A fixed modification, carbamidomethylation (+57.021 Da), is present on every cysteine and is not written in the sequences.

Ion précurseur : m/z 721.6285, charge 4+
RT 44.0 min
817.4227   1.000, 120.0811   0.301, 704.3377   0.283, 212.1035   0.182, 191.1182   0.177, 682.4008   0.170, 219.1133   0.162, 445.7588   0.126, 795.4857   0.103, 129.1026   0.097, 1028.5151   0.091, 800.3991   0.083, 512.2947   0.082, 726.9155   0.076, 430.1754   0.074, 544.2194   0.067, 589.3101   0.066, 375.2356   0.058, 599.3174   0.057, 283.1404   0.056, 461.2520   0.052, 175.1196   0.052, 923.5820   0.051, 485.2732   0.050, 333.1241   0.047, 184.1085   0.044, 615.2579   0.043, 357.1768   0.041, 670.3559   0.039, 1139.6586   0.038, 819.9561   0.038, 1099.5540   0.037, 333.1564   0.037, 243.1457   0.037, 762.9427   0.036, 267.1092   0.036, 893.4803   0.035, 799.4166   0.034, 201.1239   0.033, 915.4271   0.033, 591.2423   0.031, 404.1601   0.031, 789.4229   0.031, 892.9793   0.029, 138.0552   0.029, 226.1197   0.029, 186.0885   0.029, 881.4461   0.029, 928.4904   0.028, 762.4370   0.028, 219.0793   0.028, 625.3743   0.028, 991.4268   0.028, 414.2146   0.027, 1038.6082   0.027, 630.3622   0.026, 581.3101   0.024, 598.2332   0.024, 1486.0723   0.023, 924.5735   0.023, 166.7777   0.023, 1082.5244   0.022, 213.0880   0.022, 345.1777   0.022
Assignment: FANKQDLPNAM(+15.99)NAAEITDKLGLHSLR
Confidence: 0.99
Chemical formula: C124H203N37O40S; Calculated mass: 2882.4709 Da; Mass error: +4.9 ppm; Explained intensity: 84%; Bond coverage: 19 of 25; Residues whose order the peaks leave open: F1-A2, P8-N9, M11-N12, A14-I16, S24-L25
Explained peaks:
120.0811 immonium F
175.1196 y1
184.1085 int. PN-CO
186.0885 int. AN
191.1182 a2
201.1239 int. SL
212.1035 int. PN
219.0793 int. AM(+15.99)
219.1133 b2
243.1457 int. NK
283.1404 int. PNA
333.1241 int. NAM(+15.99)
333.1564 b3
345.1777 int. TDK
357.1768 int. QDL
375.2356 y3
404.1601 int. AM(+15.99)NA
430.1754 int. PNAM(+15.99)
461.2520 b4
485.2732 int. KQDL
512.2947 y4
544.2194 int. PNAM(+15.99)N
589.3101 b5
615.2579 int. PNAM(+15.99)NA
625.3743 y5
682.4008 y6
704.3377 b6
726.9155 y13^2
762.4370 y14^2
762.9427 y14^2 isotope
789.4229 a7
795.4857 y7
799.4166 b7-H2O
800.3991 b7-NH3
817.4227 b7
892.9793 y16^2
893.4803 y16^2 isotope
923.5820 y8
928.4904 y17^2
1028.5151 b9
1038.6082 y9
1082.5244 b10-NH3
1099.5540 b10
1139.6586 y10

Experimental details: The analysed material came from Homo sapiens. How were the ions fragmented? By HCD.